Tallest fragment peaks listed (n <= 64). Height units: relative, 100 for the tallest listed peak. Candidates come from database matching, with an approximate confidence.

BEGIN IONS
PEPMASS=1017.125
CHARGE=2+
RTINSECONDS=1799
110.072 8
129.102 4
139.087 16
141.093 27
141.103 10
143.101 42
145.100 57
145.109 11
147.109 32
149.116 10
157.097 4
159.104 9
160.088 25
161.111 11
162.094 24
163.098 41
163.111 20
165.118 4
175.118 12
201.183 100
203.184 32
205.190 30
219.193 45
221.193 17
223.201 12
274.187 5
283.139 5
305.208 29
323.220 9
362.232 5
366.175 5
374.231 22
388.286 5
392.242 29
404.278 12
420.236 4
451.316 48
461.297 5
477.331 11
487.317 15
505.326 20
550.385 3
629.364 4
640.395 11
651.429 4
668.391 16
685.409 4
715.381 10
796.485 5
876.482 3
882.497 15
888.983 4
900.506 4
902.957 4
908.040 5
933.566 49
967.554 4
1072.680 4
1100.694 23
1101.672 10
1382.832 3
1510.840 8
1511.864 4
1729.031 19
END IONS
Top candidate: (itraq8)-SIYK(itraq8)PGQTVK(itraq8) - 0.99
Theoretical neutral mass: 2032.2449 Da
Explained intensity: 23%
Order taken from the database: P5-Q7
Ions assigned:
y1	451.316
y2	550.385
y3	651.429
y6	933.566
b1	392.242
b2	505.326
b3	668.391
b4	1100.694
b7	1382.832
b2-H2O	487.317
a2	477.331
a3	640.395
internal PGQ	283.139

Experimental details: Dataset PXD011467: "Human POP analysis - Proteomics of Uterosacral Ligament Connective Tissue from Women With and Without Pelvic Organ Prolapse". The sample was obtained from Homo sapiens. Sample conditions: material: uterosacral ligament connective tissue. Proteolytic enzyme: trypsin. The instrument was Q Exactive.